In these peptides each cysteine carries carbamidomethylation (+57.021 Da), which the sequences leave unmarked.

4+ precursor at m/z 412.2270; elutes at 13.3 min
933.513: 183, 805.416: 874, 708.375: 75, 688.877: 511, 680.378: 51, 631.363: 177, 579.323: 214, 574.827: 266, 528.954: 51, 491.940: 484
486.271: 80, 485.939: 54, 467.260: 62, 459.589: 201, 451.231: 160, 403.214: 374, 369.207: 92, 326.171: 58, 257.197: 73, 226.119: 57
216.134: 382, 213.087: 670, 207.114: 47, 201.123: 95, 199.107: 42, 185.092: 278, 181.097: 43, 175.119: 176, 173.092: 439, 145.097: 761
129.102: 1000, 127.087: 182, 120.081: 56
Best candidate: ATPDLSKKPEKFER (99%)
Formula: C73H120N20O23
Share of listed intensity explained: 83%
Protein: Threonine synthase (CCNA_03510, A0A0H3CCG0)
Neutral mass: 1644.879 Da
Residues the ladder does not order: A1-T2, S6-K7, F12-E13
Fragment matches: 805.416 is y6+, 145.097 is a2+, 213.087 is PD internal, 688.877 is y11++, 491.940 is y12+++, 173.092 is b2+, 216.134 is SK internal, 403.214 is y6++, 185.092 is PD-CO internal, 574.827 is y9++, 579.323 is y4+, 459.589 is y11+++, 933.513 is y7+, 631.363 is y10++, 175.119 is y1+, 451.231 is y3+, 201.123 is LS internal, 369.207 is y12++++, 708.375 is y5+, 257.197 is KK internal, 467.260 is y7++, 326.171 is PDL internal, 226.119 is y3++, 120.081 is immonium F, 680.378 is y11-NH3++, 181.097 is TP-H2O internal, 199.107 is TP internal

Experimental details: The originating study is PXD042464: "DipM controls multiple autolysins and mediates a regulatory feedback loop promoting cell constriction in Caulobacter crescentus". Sample: Caulobacter vibrioides. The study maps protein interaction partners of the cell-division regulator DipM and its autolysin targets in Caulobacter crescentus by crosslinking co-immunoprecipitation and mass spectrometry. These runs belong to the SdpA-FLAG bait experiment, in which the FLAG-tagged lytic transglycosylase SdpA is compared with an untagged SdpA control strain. Formaldehyde-crosslinked cells grown in M2G with xylose were lysed (French press, Triton X-100), anti-FLAG magnetic bead pull-down, on-bead trypsin digestion, C18 cleanup, LC-MS/MS on Q Exactive Plus. Sample conditions: strain: NA1000 derivative; material: cells; extract: anti-FLAG co-immunoprecipitation after formaldehyde crosslinking. The protease here was trypsin. Instrument used: Q Exactive Plus. Fragmentation used: HCD.